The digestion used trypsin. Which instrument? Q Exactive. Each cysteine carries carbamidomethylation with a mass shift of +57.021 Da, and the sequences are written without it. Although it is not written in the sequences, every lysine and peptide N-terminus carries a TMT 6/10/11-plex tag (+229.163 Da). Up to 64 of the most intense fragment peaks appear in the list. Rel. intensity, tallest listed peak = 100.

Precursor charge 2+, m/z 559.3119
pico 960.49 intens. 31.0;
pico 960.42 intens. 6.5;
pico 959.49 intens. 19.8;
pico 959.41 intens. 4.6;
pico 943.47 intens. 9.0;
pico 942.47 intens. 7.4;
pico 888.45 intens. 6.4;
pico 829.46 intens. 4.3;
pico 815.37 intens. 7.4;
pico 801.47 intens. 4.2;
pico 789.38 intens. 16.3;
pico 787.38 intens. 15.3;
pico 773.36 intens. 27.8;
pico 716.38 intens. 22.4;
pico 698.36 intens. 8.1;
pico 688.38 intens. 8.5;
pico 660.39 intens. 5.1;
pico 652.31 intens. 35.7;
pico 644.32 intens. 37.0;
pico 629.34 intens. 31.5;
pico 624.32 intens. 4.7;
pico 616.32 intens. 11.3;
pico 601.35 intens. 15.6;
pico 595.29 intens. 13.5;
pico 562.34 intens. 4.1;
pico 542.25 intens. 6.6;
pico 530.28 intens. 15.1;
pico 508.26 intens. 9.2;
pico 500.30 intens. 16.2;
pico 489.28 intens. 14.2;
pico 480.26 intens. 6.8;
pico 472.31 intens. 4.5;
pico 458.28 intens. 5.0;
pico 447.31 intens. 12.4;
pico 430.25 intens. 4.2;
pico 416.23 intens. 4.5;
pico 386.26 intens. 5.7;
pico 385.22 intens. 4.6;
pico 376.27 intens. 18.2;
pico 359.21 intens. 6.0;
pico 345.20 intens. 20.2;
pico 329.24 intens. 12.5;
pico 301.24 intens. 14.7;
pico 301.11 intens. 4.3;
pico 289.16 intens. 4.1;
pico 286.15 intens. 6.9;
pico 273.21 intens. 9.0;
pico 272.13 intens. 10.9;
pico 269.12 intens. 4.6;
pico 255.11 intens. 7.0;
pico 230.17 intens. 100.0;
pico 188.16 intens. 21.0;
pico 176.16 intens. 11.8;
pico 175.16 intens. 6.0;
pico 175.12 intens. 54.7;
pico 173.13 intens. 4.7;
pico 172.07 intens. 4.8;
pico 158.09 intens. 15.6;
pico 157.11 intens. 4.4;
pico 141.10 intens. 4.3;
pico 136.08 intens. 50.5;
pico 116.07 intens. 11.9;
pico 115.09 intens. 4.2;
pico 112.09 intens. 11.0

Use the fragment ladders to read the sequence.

The precursor at m/z 559.3119, charge 2+, has a neutral mass of 1116.609 Da.

Series: y; read from: C-terminus; start: water plus a proton (19.018):
y1 175.12: +156.10 = R
y2 289.16: +114.04 = N
y4 489.28: +200.12 = possibly L/I + S, or T + V
y 789.38: +300.10 = a gap of unknown composition
Remaining mass between the last y ion and MH+: 328.24 = V with the terminal +229.16

Stepping through the b ions from the N-terminus, beginning from a proton (1.007):
b1 329.24: +328.23 = V with the terminal +229.16
b2 386.26: +57.02 = G
b3 500.30: +114.04 = N
b4 629.34: +129.04 = E
b5 716.38: +87.04 = S
b6 829.46: +113.08 = L/I
Between the last b ion and the whole peptide (MH+ - H2O): 270.15 = possibly N + R

Assigned peptide VGNESLNR, theoretical mass 1116.609 Da. The mass differences alone cannot distinguish L from I.

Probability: 99%
Annotated peaks: immonium R-NH3 at 112.09; y1-H2O at 157.11; y1-NH3 at 158.09; y1 at 175.12; intact tag at 230.17; y2-NH3 at 272.13; y2 at 289.16; internal GNE at 301.11; a1 at 301.24; b1 at 329.24; y3-NH3 at 385.22; b2 at 386.26; a3 at 472.31; y4 at 489.28; b3 at 500.30; a4 at 601.35; b4 at 629.34; a5 at 688.38; b5-H2O at 698.36; b5 at 716.38; y7 at 789.38; a6 at 801.47; b6 at 829.46
Probable second peptide in the scan: DYSGYQR [z=2] - b2 at 508.26; b3 at 595.29; b4 at 652.31; y6 at 773.36; b5 at 815.37